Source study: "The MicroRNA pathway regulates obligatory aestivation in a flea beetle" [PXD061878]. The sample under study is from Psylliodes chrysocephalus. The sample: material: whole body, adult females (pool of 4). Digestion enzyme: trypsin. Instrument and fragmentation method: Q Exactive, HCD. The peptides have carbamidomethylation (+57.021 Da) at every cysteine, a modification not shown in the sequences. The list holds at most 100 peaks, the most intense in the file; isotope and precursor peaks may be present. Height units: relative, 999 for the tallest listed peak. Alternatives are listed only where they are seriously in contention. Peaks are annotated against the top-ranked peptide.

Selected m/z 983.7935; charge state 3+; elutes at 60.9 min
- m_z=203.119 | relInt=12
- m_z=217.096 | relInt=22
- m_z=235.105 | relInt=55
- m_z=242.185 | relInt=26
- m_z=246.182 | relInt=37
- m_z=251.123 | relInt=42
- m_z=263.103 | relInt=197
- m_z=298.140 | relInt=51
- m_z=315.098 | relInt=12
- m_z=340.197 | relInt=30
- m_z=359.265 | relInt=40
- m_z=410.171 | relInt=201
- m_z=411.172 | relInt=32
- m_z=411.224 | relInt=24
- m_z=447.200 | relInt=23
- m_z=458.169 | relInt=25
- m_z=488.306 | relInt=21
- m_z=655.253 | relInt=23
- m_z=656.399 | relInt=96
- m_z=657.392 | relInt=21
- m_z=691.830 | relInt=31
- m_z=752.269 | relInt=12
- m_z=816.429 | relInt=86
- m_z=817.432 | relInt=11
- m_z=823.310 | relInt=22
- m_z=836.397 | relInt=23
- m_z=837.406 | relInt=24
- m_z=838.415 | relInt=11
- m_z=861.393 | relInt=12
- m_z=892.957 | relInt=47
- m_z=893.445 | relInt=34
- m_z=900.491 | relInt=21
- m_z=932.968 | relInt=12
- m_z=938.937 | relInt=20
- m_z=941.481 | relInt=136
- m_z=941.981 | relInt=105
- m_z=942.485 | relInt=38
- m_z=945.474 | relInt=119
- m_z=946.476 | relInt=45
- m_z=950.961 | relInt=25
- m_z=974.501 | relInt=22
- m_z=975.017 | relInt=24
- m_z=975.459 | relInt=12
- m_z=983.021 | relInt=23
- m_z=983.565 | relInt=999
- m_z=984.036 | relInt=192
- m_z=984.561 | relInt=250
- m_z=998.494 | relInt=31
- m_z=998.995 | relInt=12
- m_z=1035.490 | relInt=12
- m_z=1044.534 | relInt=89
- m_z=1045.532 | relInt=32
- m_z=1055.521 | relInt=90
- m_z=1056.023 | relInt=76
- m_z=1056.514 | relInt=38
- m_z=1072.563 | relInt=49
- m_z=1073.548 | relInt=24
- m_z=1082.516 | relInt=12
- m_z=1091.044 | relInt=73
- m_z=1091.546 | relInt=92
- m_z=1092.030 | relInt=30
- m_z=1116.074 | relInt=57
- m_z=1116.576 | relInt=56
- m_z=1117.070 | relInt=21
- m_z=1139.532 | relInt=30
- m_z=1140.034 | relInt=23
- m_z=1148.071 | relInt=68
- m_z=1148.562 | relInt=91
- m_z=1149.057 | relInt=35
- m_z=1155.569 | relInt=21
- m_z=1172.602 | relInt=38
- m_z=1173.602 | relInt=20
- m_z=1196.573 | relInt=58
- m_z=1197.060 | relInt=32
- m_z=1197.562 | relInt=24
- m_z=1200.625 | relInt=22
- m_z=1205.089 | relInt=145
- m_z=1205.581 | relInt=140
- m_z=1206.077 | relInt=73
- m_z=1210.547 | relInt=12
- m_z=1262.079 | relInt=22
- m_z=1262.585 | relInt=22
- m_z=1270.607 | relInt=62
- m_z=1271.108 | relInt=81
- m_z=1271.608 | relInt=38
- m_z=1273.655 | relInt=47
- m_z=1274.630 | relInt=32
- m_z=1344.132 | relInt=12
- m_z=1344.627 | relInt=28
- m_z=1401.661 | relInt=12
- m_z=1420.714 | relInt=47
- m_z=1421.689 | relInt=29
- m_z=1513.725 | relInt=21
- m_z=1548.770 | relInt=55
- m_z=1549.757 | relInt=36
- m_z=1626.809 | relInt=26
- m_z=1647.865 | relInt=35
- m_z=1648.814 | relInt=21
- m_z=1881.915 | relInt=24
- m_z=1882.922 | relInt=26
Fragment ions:
  246.182 y2
  359.265 y3
  488.306 y4
  656.399 y6
  816.429 y7
  945.474 y8
  1044.534 y9
  1172.602 y10
  1273.655 y11
  1420.714 y12
  1548.770 y13
  1647.865 y14
  892.957 y15(2+)
  941.481 y16(2+)
  998.494 y17(2+)
  1055.521 y18(2+)
  1091.044 y19(2+)
  1148.071 y20(2+)
  1205.089 y21(2+)
  1270.607 y22(2+)
  1344.132 y23(2+)
  1401.661 y24(2+)
  263.103 b2
  410.171 b3
  655.253 b5
  1155.569 y10-NH3
  932.968 y16-NH3(2+)
  1082.516 y19-NH3(2+)
  1139.532 y20-NH3(2+)
  1196.573 y21-NH3(2+)
  1262.079 y22-NH3(2+)
  752.269 b6-NH3
  823.310 b7-NH3
  235.105 a2
  298.140 int PAE
  411.224 int PAEI
  458.169 int ECPA
  411.172 b3 isotope
  817.432 y7 isotope
  941.981 y16(2+) isotope
  942.485 y16(2+) 2nd isotope
  946.476 y8 isotope
  998.995 y17(2+) isotope
  1045.532 y9 isotope
  1056.023 y18(2+) isotope
  1091.546 y19(2+) isotope
  1140.034 y20-NH3(2+) isotope
  1173.602 y10 isotope
  1205.581 y21(2+) isotope
  1206.077 y21(2+) 2nd isotope
  1262.585 y22-NH3(2+) isotope
  1271.108 y22(2+) isotope
  1271.608 y22(2+) 2nd isotope
  1344.627 y23(2+) isotope
Suggested sequence: FDFMNNANNPHVQFTQVECPAEIVK
Assignment confidence: 0.99
Mods: only the fixed ones; Molecular formula: C130H193N35O40S2; Calculated monoisotopic mass: 2948.3585 Da; Precursor error: +0.0 ppm; Matched intensity: 53%; Bonds covered: 22 of 24; From protein: Cellulase (PSYICH_LOCUS15032, A0A9P0DDW4); Position in protein: 205-229; Species: Psylliodes chrysocephalus